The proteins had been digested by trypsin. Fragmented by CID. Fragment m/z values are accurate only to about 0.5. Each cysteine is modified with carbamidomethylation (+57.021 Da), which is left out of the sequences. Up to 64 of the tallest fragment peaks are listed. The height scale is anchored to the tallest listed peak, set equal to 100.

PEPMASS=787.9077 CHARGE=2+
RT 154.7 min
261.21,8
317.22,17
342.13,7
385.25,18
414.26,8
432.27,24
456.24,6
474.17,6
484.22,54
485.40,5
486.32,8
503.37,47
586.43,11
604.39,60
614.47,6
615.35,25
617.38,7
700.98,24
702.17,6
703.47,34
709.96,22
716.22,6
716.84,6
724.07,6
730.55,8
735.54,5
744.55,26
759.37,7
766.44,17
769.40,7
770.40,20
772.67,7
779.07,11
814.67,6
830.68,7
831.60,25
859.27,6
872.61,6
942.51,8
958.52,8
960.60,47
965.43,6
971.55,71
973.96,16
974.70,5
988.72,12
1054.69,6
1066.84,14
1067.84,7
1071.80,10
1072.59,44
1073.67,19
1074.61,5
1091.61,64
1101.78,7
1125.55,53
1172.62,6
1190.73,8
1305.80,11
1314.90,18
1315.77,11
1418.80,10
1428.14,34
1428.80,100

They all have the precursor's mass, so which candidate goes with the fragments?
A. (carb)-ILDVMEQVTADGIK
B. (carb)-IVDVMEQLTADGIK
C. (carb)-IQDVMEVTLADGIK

A; (carb)-ILDVMEQVTADGIK. Matched fragment ions of the b and y series: 21 for A, 12 for B and 9 for C.

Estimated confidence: highly likely, 90%
Peak identities:
ion	m/z
y3	317.22
b3	385.25
y4-H2O	414.26
y4	432.27
a4	456.24
b4	484.22
y5-NH3	486.32
y5	503.37
y6-H2O	586.43
y6	604.39
b5	615.35
y13-H2O^2	700.98
y7	703.47
y13^2	709.96
b6	744.55
precursor-H2O^2	779.07
y8	831.60
b7	872.61
y9-H2O	942.51
y9	960.60
b8	971.55
b9-H2O	1054.69
b9	1072.59
b9 M+1	1073.67
y10	1091.61
b10-H2O	1125.55
y11-H2O	1172.62
y11	1190.73
y12	1305.80
y13	1418.80
b13	1428.80